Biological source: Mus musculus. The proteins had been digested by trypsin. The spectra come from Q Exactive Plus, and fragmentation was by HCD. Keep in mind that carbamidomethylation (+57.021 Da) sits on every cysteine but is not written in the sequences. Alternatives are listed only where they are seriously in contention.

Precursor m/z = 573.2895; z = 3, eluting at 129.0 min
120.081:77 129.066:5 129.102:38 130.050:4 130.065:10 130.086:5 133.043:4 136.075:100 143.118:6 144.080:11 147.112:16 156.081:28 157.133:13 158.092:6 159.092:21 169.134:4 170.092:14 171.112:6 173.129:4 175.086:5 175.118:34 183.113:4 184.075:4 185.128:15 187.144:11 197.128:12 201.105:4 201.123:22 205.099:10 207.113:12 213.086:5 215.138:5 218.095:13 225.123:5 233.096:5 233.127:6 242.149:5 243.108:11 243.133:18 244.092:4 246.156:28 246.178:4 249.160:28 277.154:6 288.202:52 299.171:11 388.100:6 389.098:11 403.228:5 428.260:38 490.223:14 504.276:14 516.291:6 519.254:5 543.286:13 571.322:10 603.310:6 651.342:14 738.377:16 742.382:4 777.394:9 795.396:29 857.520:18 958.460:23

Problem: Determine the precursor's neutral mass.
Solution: First m/z − 1.00728, then × 3: 1716.847 Da.

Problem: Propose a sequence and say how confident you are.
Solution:
1. YLGQGLQYGSFTDLR, 0.99

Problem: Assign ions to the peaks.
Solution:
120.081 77 imm. F
129.066 5 n/a
129.102 38 n/a
130.050 4 n/a
130.065 10 n/a
130.086 5 n/a
133.043 4 n/a
136.075 100 imm. Y
143.118 6 LG-28 internal
144.080 11 n/a
147.112 16 n/a
156.081 28 n/a
157.133 13 n/a
158.092 6 y1-17
159.092 21 n/a
169.134 4 n/a
170.092 14 n/a
171.112 6 LG internal
173.129 4 n/a
175.086 5 n/a
175.118 34 y1
183.113 4 n/a
184.075 4 n/a
185.128 15 n/a
187.144 11 n/a
197.128 12 n/a
201.105 4 n/a
201.123 22 n/a
205.099 10 n/a
207.113 12 n/a
213.086 5 n/a
215.138 5 n/a
218.095 13 n/a
225.123 5 n/a
233.096 5 n/a
233.127 6 n/a
242.149 5 LQ internal
243.108 11 GQG internal
243.133 18 n/a
244.092 4 n/a
246.156 28 n/a
246.178 4 n/a
249.160 28 a2
277.154 6 b2
288.202 52 y2
299.171 11 LGQ internal
388.100 6 n/a
389.098 11 n/a
403.228 5 y3
428.260 38 n/a
490.223 14 n/a
504.276 14 y4
516.291 6 n/a
519.254 5 b5
543.286 13 n/a
571.322 10 n/a
603.310 6 n/a
651.342 14 y5
738.377 16 y6
742.382 4 b7-18
777.394 9 y7-18
795.396 29 y7
857.520 18 n/a
958.460 23 y8

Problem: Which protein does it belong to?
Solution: Protein bassoon (Bsn, O88737), residues 2037 to 2051.

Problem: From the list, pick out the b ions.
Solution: b2 and b5.

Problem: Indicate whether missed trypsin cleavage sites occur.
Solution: No.

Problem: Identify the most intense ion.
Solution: The annotation at m/z 136.075 is imm. Y, which stands for the immonium ion of tyrosine.